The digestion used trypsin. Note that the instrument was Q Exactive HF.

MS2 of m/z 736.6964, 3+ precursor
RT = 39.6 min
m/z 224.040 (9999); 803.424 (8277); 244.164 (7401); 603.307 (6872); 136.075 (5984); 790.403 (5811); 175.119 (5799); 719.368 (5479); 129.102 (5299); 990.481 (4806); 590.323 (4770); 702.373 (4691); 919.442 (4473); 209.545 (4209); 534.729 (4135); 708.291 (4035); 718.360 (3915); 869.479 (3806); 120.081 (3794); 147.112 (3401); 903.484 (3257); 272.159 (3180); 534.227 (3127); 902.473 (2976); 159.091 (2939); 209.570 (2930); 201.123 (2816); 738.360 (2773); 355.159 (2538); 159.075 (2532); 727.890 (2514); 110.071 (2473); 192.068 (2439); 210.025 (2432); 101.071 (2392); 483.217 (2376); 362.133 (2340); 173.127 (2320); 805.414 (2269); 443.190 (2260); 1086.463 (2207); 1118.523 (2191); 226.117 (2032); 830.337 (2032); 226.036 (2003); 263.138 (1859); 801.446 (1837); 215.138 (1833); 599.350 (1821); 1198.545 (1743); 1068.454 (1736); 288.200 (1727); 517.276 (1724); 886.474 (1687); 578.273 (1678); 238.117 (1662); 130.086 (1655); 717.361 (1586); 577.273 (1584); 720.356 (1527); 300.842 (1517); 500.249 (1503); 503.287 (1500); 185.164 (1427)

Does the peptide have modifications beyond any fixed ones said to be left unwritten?
None.

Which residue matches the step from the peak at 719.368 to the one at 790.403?
That is a gap of 71.035, so it matches alanine (A) (residue mass 71.037).

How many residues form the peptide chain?
Peptide length = 20 residues.

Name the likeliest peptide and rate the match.
SAIYTLSPEQQAEAESSLQR
Est. probability: 0.99

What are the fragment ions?
ion	m/z
imm(Q)	101.071
imm(Y)	136.075
b2+	159.075
y1+	175.119
a3+	244.164
b3+	272.159
internal PEQ	355.159
internal PEQQ	483.217
y4+	503.287
y5+	590.323
y6+	719.368
y7+	790.403
y8+	919.442
y9+	990.481
y10+	1118.523